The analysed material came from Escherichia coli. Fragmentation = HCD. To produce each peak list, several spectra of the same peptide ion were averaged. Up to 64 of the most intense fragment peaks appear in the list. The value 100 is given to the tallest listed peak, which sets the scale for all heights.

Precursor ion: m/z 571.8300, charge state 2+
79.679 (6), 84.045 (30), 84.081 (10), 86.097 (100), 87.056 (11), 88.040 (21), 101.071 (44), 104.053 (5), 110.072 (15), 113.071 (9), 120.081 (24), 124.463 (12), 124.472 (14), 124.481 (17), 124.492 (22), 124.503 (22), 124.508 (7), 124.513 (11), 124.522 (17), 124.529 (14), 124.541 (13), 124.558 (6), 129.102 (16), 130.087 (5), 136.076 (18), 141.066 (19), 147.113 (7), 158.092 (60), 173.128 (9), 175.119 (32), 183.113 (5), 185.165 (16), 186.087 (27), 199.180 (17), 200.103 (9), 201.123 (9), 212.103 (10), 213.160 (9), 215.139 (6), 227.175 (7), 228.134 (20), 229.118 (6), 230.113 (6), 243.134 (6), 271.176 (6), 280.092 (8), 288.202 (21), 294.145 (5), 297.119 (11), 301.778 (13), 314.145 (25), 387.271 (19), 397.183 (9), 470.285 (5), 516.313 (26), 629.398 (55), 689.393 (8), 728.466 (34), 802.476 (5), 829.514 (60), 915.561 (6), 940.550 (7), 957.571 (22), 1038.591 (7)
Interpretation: NAQTVLEVLR
Confidence in the match: very high, 99%
Runners-up: n/a
Molecular formula: C49H87N15O16
Protein match: Bifunctional protein TrpGD (trpGD, P00904)
Protein positions: 507-516
Protein's organism: Escherichia coli
Residues the ladder does not order: N1-A2
Marked peaks:
79.679 6 ?
84.045 30 E-18 immonium
84.081 10 ?
86.097 100 L/I immonium
87.056 11 a1
88.040 21 ?
101.071 44 Q immonium
104.053 5 ?
110.072 15 ?
113.071 9 ?
120.081 24 ?
124.463 12 ?
124.472 14 ?
124.481 17 ?
124.492 22 ?
124.503 22 ?
124.508 7 ?
124.513 11 ?
124.522 17 ?
124.529 14 ?
124.541 13 ?
124.558 6 ?
129.102 16 ?
130.087 5 ?
136.076 18 ?
141.066 19 ?
147.113 7 ?
158.092 60 a2
173.128 9 internal TV-28
175.119 32 y1
183.113 5 internal TV-18
185.165 16 internal VL-28
186.087 27 b2
199.180 17 ?
200.103 9 internal AQ
201.123 9 internal TV
212.103 10 internal QT-18
213.160 9 internal VL
215.139 6 internal LE-28
227.175 7 ?
228.134 20 ?
229.118 6 internal EV
230.113 6 internal QT
243.134 6 internal LE
271.176 6 y2-17
280.092 8 ?
288.202 21 y2
294.145 5 ?
297.119 11 b3-17
301.778 13 ?
314.145 25 b3
387.271 19 y3
397.183 9 b4-18
470.285 5 y8-18^2
516.313 26 y4
629.398 55 y5
689.393 8 ?
728.466 34 y6
802.476 5 ?
829.514 60 y7
915.561 6 ?
940.550 7 y8-17
957.571 22 y8
1038.591 7 ?